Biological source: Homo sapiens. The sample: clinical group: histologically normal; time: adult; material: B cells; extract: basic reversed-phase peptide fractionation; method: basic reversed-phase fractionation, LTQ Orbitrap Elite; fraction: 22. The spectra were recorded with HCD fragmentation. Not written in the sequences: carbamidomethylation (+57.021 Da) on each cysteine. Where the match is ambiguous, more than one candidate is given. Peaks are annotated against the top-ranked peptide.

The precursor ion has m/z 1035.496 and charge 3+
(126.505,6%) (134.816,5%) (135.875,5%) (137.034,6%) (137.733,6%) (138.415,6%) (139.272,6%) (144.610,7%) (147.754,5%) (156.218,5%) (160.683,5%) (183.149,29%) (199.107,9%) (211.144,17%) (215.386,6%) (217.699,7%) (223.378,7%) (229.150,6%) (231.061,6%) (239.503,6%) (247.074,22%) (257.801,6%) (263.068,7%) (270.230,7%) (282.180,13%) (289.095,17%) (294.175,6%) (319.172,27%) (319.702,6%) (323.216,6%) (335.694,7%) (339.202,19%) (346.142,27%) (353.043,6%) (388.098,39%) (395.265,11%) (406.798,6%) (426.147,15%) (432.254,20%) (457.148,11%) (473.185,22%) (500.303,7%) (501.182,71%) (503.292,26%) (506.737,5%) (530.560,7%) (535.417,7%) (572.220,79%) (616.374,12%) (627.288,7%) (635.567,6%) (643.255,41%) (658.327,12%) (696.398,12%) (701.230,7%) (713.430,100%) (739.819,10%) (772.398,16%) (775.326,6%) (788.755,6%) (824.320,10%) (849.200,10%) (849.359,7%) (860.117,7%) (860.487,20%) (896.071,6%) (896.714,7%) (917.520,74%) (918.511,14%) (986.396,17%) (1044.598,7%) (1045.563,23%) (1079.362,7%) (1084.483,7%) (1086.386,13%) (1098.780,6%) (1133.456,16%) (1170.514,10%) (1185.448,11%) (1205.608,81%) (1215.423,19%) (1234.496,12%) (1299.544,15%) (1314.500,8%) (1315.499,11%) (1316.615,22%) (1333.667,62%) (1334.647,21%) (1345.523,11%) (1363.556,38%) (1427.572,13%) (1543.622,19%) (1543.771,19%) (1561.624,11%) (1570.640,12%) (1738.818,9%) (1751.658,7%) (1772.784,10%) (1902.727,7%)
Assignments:
m/z 319.172: y3
m/z 432.254: y4
m/z 503.292: y5
m/z 616.374: y6
m/z 713.430: y7
m/z 860.487: y8
m/z 917.520: y9
m/z 1045.563: y10
m/z 1205.608: y11
m/z 1333.667: y12
m/z 772.398: y14^2
m/z 247.074: b2
m/z 346.142: b3
m/z 849.359: b7
m/z 986.396: b8
m/z 1133.456: b9
m/z 1363.556: b11
m/z 696.398: y7-17
m/z 658.327: y12-18^2
m/z 1170.514: b10-64
m/z 282.180: int. PLA
m/z 339.202: int. PIQ
m/z 395.265: int. PLAL
m/z 627.288: int. PIQCQ
Possible sequences:
1. MDVLM[+15.9949]DQHFTEPTPIQCQGFPLALSGR, 99%
PTMs: oxidation on M5 | Elemental formula: C135H210N36O42S3 | Calculated monoisotopic mass: 3103.4565 Da | Explained intensity: 43% | Bonds covered: 17 of 26 | Protein match: Probable ATP-dependent RNA helicase DDX17 (DDX17, Q92841) | Precursor neutral mass: 3103.466 Da | Order not fixed by the main ion series: M1-D2, L4-Q7, T10-E11, P12-T13, P14-I15, S25-R27